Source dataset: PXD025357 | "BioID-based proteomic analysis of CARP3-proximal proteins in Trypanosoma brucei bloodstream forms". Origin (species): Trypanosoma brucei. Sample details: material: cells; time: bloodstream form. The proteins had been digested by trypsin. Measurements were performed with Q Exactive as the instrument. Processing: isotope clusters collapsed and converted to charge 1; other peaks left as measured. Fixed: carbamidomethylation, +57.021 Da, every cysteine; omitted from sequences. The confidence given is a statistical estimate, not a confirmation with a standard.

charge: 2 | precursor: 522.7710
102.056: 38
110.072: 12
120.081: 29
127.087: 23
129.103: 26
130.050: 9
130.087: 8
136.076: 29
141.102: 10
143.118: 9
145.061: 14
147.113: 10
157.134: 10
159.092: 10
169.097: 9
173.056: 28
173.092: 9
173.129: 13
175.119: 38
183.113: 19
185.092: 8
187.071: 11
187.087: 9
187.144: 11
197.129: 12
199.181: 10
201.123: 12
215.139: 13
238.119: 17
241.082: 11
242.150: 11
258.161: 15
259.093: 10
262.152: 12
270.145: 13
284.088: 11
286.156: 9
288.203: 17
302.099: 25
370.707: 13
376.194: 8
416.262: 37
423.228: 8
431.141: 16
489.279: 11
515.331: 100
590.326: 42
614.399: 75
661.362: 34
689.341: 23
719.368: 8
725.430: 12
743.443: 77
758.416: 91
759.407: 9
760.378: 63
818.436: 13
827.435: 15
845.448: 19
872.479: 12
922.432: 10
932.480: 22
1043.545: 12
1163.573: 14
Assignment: DGEEVVQLR 99%
Modified residues: none | Precursor error: +2.6 ppm | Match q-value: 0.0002 | Species: Trypanosoma brucei | Observed mass: 1043.527 Da
Peak identities:
* 175.12 = y1
* 288.20 = y2
* 416.26 = y3
* 515.33 = y4
* 614.40 = y5
* 743.44 = y6
* 872.48 = y7
* 173.06 = b2
* 302.10 = b3
* 431.14 = b4
* 725.43 = y6-H2O
* 284.09 = b3-H2O
* 145.06 = a2
* 102.06 = imm(E)